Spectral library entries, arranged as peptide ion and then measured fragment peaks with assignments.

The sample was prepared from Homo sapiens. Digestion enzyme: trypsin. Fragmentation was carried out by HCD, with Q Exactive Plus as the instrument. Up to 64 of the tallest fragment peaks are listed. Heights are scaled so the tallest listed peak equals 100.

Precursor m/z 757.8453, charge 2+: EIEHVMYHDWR
101.071	7	?
110.072	38	H immonium
124.300	3	?
125.197	4	?
129.065	3	?
129.103	23	?
136.076	23	Y immonium
141.128	3	?
143.082	4	?
145.097	6	?
147.113	7	?
171.076	16	?
175.119	21	y1
197.833	3	?
215.139	7	a2
227.102	18	?
246.181	23	?
249.161	12	?
267.108	5	?
286.155	5	?
300.119	7	?
305.579	3	?
326.171	26	?
329.191	4	?
335.168	4	?
357.215	6	?
361.198	38	y2
364.180	16	?
372.182	6	b3
415.144	5	?
472.171	4	?
472.278	100	?
481.237	4	a4
509.232	5	b4
552.311	4	?
562.299	4	?
572.265	7	y8^2+
590.292	7	b5-18
595.824	3	?
608.311	6	b5
610.297	4	?
614.301	14	?
624.312	4	?
662.334	4	?
708.320	6	?
725.350	19	?
727.356	35	?
728.344	12	?
729.330	23	?
743.346	4	?
776.345	4	y5
788.828	5	?
806.446	5	?
867.397	11	?
899.452	5	?
907.382	22	y6
1006.455	20	y7
1041.745	4	?
1079.526	14	?
1087.467	4	?
1143.521	4	y8
1190.641	7	?
1214.554	4	?
Confidence: very high